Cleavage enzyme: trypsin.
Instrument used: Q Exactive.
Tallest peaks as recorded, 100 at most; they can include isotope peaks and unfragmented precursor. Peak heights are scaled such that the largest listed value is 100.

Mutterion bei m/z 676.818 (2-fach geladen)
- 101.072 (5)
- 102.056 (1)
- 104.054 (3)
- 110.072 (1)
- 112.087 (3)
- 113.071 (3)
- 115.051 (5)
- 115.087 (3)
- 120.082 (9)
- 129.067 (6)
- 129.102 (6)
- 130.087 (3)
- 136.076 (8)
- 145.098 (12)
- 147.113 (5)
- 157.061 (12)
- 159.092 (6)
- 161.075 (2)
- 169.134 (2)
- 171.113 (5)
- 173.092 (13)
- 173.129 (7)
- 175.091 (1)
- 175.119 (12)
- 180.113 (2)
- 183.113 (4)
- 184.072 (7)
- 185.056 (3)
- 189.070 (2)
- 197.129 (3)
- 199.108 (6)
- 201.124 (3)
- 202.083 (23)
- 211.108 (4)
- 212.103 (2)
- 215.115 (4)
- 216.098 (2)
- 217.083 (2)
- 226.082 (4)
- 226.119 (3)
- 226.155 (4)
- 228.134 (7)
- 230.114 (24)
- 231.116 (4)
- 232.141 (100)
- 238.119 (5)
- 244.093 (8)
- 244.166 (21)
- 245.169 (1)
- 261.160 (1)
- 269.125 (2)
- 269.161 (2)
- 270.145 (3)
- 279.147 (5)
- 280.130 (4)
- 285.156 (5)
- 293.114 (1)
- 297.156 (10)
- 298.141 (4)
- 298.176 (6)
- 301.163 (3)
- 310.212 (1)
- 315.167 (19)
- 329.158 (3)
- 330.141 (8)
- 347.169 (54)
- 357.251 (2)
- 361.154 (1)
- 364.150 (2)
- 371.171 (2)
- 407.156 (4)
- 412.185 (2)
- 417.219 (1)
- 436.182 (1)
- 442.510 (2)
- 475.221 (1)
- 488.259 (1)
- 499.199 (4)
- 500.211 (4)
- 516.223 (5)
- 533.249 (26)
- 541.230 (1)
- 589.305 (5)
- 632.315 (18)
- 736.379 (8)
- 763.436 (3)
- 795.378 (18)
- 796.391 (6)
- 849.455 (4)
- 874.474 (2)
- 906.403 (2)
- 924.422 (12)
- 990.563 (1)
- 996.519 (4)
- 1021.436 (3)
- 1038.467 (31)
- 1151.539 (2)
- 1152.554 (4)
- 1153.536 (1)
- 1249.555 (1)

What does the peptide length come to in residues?
Length: 11 residues.

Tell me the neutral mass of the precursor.
1351.621 Da, the result of (m/z minus 1.00728) times 2.

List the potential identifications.
NSLNEYVWN[Deamidated]GR, 0.99

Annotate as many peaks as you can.
232.141 y2 | 347.169 y3 | 1038.467 y8 | 533.249 y4 | 202.083 b2 | 315.167 b3 | 795.378 y6 | 632.315 y5 | 175.119 y1 | 924.422 y7 | 297.156 b3-H2O | 244.093 int. NE | 136.076 imm Y | 330.141 y3-NH3 | 228.134 int. LN | 184.072 b2-H2O | 173.129 int. SL-CO | 159.092 imm W | 516.223 y4-NH3 | 215.115 y2-NH3 | 407.156 int. NEY | 298.141 b3-NH3 | 226.082 int. NE-H2O | 183.113 int. SL-H2O | 1021.436 y8-NH3 | 329.158 y3-H2O | 112.087 imm R-NH3 | 185.056 b2-NH3 | 201.124 int. SL | 216.098 int. NE-CO | 1151.539 y9 | 906.403 y7-H2O | 412.185 b4-NH3 | 102.056 imm E | 541.230 b5-NH3 | 293.114 int. EY

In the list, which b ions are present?
b2 and b3.

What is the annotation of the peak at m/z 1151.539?
m/z 1151.539 is y9: the last 9 residues (LNEYVWNGR), charge 1+.

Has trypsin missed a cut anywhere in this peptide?
It has none.

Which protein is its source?
OmpA family protein (FUT82_09680, A0AAE6ITW8, Treponema phagedenis), residues 739 to 749; it is shared, with other genes numbering 1.